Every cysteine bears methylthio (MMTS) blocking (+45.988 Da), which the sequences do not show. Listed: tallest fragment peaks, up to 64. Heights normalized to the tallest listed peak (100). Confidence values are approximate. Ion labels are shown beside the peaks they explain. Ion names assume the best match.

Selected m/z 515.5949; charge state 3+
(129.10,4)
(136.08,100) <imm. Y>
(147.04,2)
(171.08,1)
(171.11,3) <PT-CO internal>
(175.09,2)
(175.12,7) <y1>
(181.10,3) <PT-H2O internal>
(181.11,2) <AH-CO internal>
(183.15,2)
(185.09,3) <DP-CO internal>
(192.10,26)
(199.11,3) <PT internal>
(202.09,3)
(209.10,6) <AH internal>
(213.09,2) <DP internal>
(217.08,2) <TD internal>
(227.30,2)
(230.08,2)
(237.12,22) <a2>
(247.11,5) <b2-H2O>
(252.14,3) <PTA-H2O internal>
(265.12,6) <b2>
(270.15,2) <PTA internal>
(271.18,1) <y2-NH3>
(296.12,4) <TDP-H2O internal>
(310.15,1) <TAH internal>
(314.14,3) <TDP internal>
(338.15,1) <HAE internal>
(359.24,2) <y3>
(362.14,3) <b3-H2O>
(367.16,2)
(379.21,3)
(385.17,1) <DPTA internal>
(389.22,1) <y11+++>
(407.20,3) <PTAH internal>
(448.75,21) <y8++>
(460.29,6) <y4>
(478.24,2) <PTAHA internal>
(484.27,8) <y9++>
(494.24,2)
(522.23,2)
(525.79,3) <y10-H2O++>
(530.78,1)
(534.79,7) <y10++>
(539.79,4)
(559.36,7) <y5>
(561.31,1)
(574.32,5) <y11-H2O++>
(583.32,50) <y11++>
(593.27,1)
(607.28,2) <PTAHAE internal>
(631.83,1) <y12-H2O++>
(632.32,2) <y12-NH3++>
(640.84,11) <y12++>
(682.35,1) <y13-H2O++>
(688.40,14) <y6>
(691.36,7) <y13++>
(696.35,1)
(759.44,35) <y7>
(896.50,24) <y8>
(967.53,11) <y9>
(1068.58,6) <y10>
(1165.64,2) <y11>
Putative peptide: YTDPTAHAEVTAIR
Match confidence: 0.99
Close rivals: nothing close
Molecular formula: C67H105N19O23 | Calculated monoisotopic mass: 1543.7631 Da | Error: -0.1 ppm | Share of listed intensity explained: 87% | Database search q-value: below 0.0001 | Protein: Guanosine deaminase (GSDA, Q94BU8) | Observed mass: 1543.763 Da

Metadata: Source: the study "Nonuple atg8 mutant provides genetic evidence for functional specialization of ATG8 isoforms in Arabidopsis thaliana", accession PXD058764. Taxon: Arabidopsis thaliana. The sample: strain: Col-0; material: seedlings, 7-day-old; extract: streptavidin pull-down of biotinylated proteins, on-bead trypsin digest. Digestion of the proteins employed trypsin. Recorded with HCD fragmentation (instrument: Orbitrap Exploris 480).